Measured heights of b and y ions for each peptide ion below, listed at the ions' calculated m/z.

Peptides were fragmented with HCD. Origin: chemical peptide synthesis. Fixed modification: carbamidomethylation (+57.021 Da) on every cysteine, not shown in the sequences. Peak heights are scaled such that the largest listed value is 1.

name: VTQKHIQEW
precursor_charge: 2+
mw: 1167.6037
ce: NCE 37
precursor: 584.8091
m_z: [205.10,707.42,712.34,840.44,201.12,835.48,535.27,594.34,1069.54,968.49,418.24,334.14,457.28,462.20,964.52,329.18,482.76]
intensity: [1.00,0.41,0.35,0.34,0.30,0.23,0.20,0.18,0.18,0.17,0.12,0.11,0.11,0.08,0.08,0.06,0.06]
assignment: ["y1+","b6+","y5+","y6+","b2+","b7+","y8++","b5+","y8+","y7+","b7++","y2+","b4+","y3+","b8+","b3+","b8++"]

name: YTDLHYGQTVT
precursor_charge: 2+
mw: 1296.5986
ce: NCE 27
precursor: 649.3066
m_z: [1079.48,978.43,540.24,120.07,219.13,265.12,630.29,1033.49,1178.55,793.35,489.72,517.25,589.78,850.37,1134.54,380.15,805.38,567.77,918.47,110.07,320.18,493.23]
intensity: [1.00,0.47,0.40,0.22,0.21,0.19,0.17,0.16,0.16,0.14,0.12,0.10,0.09,0.08,0.08,0.05,0.05,0.04,0.04,0.02,0.02,0.02]
assignment: ["b9+","b8+","b9++","y1+","y2+","b2+","b5+","y9+","b10+","b6+","b8++","y9++","b10++","b7+","y10+","b3+","y7+","y10++","y8+","imm H","y3+","b4+"]

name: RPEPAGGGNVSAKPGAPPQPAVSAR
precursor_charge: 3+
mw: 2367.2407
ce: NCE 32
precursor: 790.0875
m_z: [1147.62,922.51,461.76,1093.54,1221.63,1022.50,836.40,574.31,600.35,825.46,935.47,418.70,659.85,1050.57,468.24,383.20,551.29,723.88,1446.74,511.75,638.36,175.12,413.23,993.55,1275.72,254.16,884.96]
intensity: [1.00,0.46,0.44,0.41,0.18,0.15,0.14,0.12,0.12,0.12,0.12,0.09,0.08,0.08,0.07,0.06,0.06,0.06,0.06,0.05,0.05,0.04,0.04,0.04,0.04,0.03,0.03]
assignment: ["y12+","y9+","y9++","b12+","b13+","b11+","b9+","y12++","y6+","y8+","b10+","b9++","b14++","y11+","b10++","b3+","b5+","b16++","b16+","b11++","y13++","y1+","y8++","y10+","y13+","b2+","b19++"]

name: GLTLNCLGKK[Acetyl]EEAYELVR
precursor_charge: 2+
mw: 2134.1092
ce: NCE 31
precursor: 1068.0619
m_z: [1363.72,1178.61,983.01,1008.50,1476.81,272.16,750.41,875.94,932.49,175.12,879.46,1306.70,818.92,516.31,1750.88,387.27,679.38,1636.84,957.52,385.24]
intensity: [1.00,0.51,0.36,0.32,0.30,0.28,0.21,0.21,0.21,0.18,0.18,0.18,0.17,0.14,0.14,0.08,0.07,0.07,0.05,0.04]
assignment: ["y11+","y9+","y16++","y8+","y12+","b3+","y6+","y14++","y15++","y1+","y7+","y10+","y13++","y4+","y14+","y3+","y5+","y13+","b9+","b4+"]

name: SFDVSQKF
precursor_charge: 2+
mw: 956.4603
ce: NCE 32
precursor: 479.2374
m_z: [723.37,294.18,350.13,235.11,166.09,509.27,608.34,422.24,792.39]
intensity: [1.00,0.64,0.59,0.58,0.54,0.41,0.27,0.09,0.06]
assignment: ["y6+","y2+","b3+","b2+","y1+","y4+","y5+","y3+","b7+"]

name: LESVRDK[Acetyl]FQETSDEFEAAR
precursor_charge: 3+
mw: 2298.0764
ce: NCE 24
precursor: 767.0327
m_z: [1028.98,924.41,1025.45,837.37,1154.50,637.82,1017.54,593.30,243.13,573.30,688.35,722.35,870.47,1145.59,446.24,1093.50,1274.64,317.19,789.38,513.23,853.90,935.93,435.74,509.27,175.12,641.78,985.47,1282.55,700.36,246.16,731.86,577.75,585.34,715.32,991.95,330.17]
intensity: [1.00,0.90,0.67,0.50,0.49,0.47,0.43,0.38,0.36,0.36,0.32,0.28,0.26,0.22,0.20,0.15,0.15,0.14,0.14,0.12,0.11,0.11,0.10,0.09,0.08,0.08,0.08,0.08,0.07,0.06,0.05,0.03,0.03,0.03,0.03,0.02]
assignment: ["y17++","y8+","y9+","y7+","y10+","b10++","b8+","y5+","b2+","b9++","b11++","y6+","b7+","b9+","y4+","y18++","b10+","y3+","b13++","y9++","b14++","y15++","b7++","b8++","y1+","y11++","y16++","y11+","b6+","y2+","b12++","y10++","b5+","y12++","b16++","b3+"]